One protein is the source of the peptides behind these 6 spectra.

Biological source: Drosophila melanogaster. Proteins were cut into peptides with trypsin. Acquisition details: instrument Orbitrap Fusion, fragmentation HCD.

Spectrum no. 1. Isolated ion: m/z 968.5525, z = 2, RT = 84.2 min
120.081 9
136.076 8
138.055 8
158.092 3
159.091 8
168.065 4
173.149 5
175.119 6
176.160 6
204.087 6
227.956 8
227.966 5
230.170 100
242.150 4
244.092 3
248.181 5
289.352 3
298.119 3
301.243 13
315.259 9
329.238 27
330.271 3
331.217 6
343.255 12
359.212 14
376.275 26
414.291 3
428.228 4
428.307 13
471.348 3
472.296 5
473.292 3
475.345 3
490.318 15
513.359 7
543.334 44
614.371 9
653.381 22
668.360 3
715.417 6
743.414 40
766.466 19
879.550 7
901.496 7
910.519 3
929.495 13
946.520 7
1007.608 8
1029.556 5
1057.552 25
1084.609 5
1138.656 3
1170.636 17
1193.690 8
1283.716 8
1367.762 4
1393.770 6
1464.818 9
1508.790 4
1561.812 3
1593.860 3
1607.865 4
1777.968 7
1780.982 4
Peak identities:
  136.08 immonium Y
  159.09 immonium W
  230.17 intact tag
  242.15 int(QI)
  301.24 a1
  329.24 b1
  376.28 y1
  428.23 int(WQI)
  428.31 b2
  473.29 y2-NH3
  490.32 y2
  543.33 b3
  614.37 b4
  653.38 y3
  715.42 a5
  743.41 b5
  766.47 y4
  879.55 y5
  901.50 a6
  929.50 b6
  1007.61 y6
  1029.56 a7
  1057.55 b7
  1170.64 b8
  1193.69 y7
  1283.72 b9
  1393.77 y9
  1508.79 y10
  1607.87 y11
ID: (+229.16)-VVDAEWQILYNK(+229.16), 99%

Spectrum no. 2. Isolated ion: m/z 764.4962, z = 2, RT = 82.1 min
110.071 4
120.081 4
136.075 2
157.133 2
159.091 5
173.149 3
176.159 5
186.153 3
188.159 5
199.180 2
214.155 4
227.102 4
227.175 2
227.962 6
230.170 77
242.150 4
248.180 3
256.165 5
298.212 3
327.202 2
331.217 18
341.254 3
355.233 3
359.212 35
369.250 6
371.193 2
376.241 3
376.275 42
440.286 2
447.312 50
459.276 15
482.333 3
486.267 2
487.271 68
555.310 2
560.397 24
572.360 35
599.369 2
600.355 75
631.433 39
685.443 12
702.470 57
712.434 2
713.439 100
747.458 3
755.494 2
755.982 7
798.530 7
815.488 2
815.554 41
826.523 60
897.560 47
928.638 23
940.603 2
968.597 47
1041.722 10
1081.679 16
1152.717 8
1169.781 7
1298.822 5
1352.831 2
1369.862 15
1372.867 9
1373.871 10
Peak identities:
  199.18 int(LL-CO)
  214.16 int(QL-CO)
  227.18 int(LL)
  230.17 intact tag
  242.15 int(QL)
  256.17 int(IAA)
  298.21 int(LIA)
  327.20 int(AAIA)
  331.22 a1
  355.23 int(QLL)
  359.21 b1
  369.25 int(LIAA)
  376.28 y1
  447.31 y2
  459.28 a2
  487.27 b2
  560.40 y3
  572.36 a3
  600.36 b3
  631.43 y4
  685.44 y5-NH3
  702.47 y5
  713.44 b4
  755.49 prec-H2O++
  755.98 prec-NH3++
  798.53 y6-NH3
  815.55 y6
  826.52 b5
  897.56 b6
  928.64 y7
  940.60 a7
  968.60 b7
  1041.72 y8
  1081.68 b8
  1152.72 b9
  1169.78 y9
ID: (+229.16)-EQLLIAAIAK(+229.16), 99%

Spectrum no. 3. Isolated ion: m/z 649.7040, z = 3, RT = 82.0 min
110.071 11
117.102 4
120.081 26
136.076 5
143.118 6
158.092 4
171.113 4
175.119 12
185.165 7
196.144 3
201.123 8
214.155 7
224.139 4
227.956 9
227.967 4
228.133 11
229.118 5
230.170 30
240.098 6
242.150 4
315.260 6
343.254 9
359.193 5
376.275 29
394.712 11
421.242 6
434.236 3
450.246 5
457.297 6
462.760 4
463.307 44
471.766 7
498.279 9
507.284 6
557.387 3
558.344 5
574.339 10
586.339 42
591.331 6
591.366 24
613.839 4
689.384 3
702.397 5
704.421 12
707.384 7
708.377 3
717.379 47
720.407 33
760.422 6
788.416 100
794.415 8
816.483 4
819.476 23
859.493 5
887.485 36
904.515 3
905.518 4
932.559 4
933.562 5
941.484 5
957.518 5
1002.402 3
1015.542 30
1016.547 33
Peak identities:
  143.12 int(AV-CO)
  171.11 int(AV)
  201.12 int(VE-CO)
  214.16 int(QI-CO)
  228.13 int(VQ)
  229.12 int(VE)
  230.17 intact tag
  242.15 int(QI)
  315.26 a1
  343.25 b1
  376.28 y1
  457.30 b2
  463.31 y2
  558.34 a3
  574.34 y3-NH3
  586.34 b3
  591.37 y3
  689.38 a4
  702.40 y4-H2O
  717.38 b4
  720.41 y4
  760.42 a5
  788.42 b5
  794.42 y12-NH3++
  819.48 y5
  859.49 a6
  887.49 b6
  932.56 y6
  1015.54 b7
  1016.55 b7 iso1
ID: (+229.16)-INEMAVQIVEQSK(+229.16), 99%

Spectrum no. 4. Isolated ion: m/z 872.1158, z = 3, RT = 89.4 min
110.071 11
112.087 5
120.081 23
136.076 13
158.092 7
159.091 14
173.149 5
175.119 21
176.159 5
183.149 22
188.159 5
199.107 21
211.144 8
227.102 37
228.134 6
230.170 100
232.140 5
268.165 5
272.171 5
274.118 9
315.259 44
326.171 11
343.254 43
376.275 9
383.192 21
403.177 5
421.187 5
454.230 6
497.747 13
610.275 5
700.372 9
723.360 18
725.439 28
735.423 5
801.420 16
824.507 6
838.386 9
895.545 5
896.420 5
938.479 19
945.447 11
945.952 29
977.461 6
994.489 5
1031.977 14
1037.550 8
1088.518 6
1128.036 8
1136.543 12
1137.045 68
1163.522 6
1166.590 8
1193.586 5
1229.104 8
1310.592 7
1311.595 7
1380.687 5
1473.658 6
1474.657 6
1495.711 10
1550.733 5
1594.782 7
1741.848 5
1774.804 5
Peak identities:
  112.09 immonium R-NH3
  120.08 immonium F
  136.08 immonium Y
  158.09 y1-NH3
  175.12 y1
  230.17 intact tag
  232.14 y2
  268.17 int(PIG)
  315.26 a1
  343.25 b1
  383.19 int(PIGD)
  421.19 int(IFC(+57.02))
  497.75 y8++
  610.28 y5
  723.36 y6
  725.44 b5
  824.51 b6
  838.39 y7
  895.55 b7
  945.45 y16++
  977.46 y8-NH3
  994.49 y8
  1128.04 y20-NH3++
  1136.54 y20++
  1163.52 y10-NH3
  1310.59 y11-NH3
  1311.60 y11-NH3 iso1
  1473.66 y12-NH3
  1474.66 y12-NH3 iso1
ID: (+229.16)-LPIGDVATQYFADRDIFC(+57.02)AGR, 99%

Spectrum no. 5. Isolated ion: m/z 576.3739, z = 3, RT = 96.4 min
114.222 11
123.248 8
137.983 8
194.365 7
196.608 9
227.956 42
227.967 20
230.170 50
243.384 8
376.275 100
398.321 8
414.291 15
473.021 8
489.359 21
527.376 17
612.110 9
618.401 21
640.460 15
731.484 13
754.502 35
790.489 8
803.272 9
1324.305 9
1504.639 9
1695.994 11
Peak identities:
  230.17 intact tag
  376.28 y1
  414.29 b2
  489.36 y2
  527.38 b3
  618.40 y3
  640.46 b4
  731.48 y4
  754.50 b5
ID: (+229.16)-IALLNIELELK(+229.16), 99%

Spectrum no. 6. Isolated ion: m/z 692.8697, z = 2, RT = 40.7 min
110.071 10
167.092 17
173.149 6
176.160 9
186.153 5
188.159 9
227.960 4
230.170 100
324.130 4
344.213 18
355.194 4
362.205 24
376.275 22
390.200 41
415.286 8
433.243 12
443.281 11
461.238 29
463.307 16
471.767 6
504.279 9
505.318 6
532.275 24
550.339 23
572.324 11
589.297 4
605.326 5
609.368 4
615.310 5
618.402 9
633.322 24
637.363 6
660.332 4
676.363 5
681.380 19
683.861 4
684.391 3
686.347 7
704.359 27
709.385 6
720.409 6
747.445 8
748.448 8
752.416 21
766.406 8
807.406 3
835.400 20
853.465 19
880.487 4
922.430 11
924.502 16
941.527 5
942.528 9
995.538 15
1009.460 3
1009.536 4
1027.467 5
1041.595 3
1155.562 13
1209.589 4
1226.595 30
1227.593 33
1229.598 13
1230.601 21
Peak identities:
  230.17 intact tag
  362.21 a1
  376.28 y1
  390.20 b1
  433.24 a2
  461.24 b2
  463.31 y2
  504.28 a3
  532.28 b3
  550.34 y3
  605.33 a4
  615.31 b4-H2O
  633.32 b4
  676.36 a5
  681.38 y4
  683.86 prec-H2O++
  686.35 b5-H2O
  704.36 b5
  752.42 y5
  807.41 a6
  835.40 b6
  853.47 y6
  922.43 b7
  924.50 y7
  995.54 y8
  1009.46 b8
ID: (+229.16)-C(+57.02)AATAMSSK(+229.16), 99%

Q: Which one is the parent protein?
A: T-complex protein 1 subunit eta (CCT7, Q9VHL2).

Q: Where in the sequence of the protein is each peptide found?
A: INEMAVQIVEQSK (135-147), CAATAMSSK (157-165), IALLNIELELK (236-246), VVDAEWQILYNK (265-276), LPIGDVATQYFADRDIFCAGR (292-312), EQLLIAAIAK (430-439).

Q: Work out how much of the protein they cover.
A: Together they cover 76 out of 544 residues (14%).